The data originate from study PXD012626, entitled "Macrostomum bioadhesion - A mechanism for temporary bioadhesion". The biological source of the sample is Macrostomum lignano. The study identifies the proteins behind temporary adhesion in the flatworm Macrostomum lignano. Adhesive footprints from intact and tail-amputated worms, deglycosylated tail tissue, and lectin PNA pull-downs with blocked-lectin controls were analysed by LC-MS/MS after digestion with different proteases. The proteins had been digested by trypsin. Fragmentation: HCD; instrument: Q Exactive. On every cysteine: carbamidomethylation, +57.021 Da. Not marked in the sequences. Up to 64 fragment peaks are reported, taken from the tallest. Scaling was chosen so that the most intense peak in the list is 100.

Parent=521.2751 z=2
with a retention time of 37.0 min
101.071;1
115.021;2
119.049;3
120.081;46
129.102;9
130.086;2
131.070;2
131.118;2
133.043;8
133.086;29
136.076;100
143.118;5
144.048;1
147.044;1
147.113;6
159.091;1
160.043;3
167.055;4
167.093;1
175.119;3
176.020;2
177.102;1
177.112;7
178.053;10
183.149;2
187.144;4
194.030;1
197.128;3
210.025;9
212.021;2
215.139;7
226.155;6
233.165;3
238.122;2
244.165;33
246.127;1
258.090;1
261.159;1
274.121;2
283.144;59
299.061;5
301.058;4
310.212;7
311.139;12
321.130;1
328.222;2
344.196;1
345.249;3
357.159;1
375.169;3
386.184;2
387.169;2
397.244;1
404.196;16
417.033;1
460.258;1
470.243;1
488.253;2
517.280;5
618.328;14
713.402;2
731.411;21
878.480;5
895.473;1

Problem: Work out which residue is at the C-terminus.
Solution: K (lysine).

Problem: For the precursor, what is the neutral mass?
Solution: The expression (m/z − 1.00728) × 2 evaluates to 1040.536 Da.

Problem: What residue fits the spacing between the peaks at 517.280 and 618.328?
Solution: The spacing comes out at 101.048. That corresponds to threonine (T), residue mass 101.048.

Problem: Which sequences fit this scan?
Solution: YFLTLCPK
Confidence in the match: 0.99
Other contenders: none in contention

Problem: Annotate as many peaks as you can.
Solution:
120.081	imm(F)
129.102	y1-18
130.086	y1-17
133.043	imm(C(cam))
136.076	imm(Y)
147.113	y1
187.144	internal-LT-28
197.128	internal-LT-18
215.139	internal-LT
226.155	y2-18
233.165	internal-FL-28
244.165	y2
246.127	internal-LC-28
258.090	internal-CP
261.159	internal-FL
274.121	internal-LC
283.144	a2
310.212	internal-LTL-18
311.139	b2
328.222	internal-LTL
357.159	internal-TLC-18
375.169	internal-TLC
386.184	y3-18
387.169	y3-17
404.196	y3
488.253	internal-LTLC
517.280	y4
618.328	y5
713.402	y6-18
731.411	y6
878.480	y7